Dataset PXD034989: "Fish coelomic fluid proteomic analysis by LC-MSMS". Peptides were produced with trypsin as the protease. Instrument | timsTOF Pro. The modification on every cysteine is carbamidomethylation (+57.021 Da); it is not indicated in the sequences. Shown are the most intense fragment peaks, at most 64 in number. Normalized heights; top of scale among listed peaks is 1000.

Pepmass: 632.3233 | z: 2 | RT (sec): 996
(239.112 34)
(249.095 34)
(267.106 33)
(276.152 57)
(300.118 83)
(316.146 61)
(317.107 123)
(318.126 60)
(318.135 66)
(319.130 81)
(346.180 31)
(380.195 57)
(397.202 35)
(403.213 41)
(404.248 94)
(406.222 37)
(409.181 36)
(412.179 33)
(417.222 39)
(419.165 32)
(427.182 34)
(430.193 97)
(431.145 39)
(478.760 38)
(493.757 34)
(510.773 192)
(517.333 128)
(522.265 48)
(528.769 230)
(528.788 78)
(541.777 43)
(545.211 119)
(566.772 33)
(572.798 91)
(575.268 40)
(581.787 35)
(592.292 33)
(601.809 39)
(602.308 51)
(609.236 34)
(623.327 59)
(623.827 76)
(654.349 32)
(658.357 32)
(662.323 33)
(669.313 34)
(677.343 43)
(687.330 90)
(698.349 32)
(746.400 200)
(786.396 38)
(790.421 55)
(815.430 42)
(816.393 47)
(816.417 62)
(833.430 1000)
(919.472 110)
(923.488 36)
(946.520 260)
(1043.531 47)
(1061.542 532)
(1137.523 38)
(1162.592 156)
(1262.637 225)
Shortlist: {"TTDISNDLKEK": 0.99}
Calculated monoisotopic mass: 1262.6354 Da
Mass error: -2.7 ppm
Explained intensity: 58%
Protein match: Lipocalin/cytosolic fatty-acid binding domain-containing protein (c8g, A0A8C1QD73)
Residues whose order the peaks leave open: N6-D7, E10-K11
Peak assignments: y2 (276.152), b3-H2O (300.118), internal DIS (316.146), internal SND (317.107), b3 (318.126), y3 (404.248), y7²⁺ (417.222), internal DISN (430.193), y4 (517.333), y9-H2O²⁺ (522.265), y10-H2O²⁺ (572.798), y10²⁺ (581.787), prec-H2O²⁺ (623.327), prec-H2O²⁺+i (623.827), y6 (746.400), y7-H2O (815.430), y7-NH3 (816.417), y7 (833.430), y8 (946.520), y9-H2O (1043.531), y9 (1061.542), y10 (1162.592)